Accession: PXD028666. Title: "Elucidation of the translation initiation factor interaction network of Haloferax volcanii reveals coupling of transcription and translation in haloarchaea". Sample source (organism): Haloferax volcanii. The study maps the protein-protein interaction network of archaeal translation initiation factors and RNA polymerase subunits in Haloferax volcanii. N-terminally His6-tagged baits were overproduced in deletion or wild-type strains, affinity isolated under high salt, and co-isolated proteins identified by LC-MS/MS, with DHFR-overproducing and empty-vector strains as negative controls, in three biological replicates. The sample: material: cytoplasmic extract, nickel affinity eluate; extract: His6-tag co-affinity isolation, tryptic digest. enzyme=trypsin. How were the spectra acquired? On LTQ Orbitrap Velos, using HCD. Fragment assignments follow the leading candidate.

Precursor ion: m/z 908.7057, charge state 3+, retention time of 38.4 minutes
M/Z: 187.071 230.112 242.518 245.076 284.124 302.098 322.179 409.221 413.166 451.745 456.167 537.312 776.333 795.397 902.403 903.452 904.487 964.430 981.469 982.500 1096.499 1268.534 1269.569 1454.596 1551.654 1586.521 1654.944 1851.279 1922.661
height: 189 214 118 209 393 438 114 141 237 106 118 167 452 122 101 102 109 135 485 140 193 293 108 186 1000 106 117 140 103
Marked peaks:
b_2: 187.07
int. TQ: 230.11
int. DE: 245.08
int. PAD: 284.12
b_3: 302.10
y_3: 409.22
int. DEPA: 413.17
y_4: 537.31
y_14(2+): 776.33
y_6: 795.40
y_8-NH3: 964.43
y_8: 981.47
y_9: 1096.50
y_11: 1268.53
y_13: 1454.60
y_14: 1551.65
First choice: ADDEPADETQTPGEGDDGEEEKSFR - 90%
Modifications: none | Molecular formula: C109H162N30O52 | Backbone bonds with an ion: 10 of 24 | Protein: Glycine-rich protein (JK351_00320, A0A8T5BUY1) | Taxon: Haloferax volcanii | Residues the ladder does not order: A1-D2, E4-T11, G13-E14, G15-D16, G18-E19, S23-R25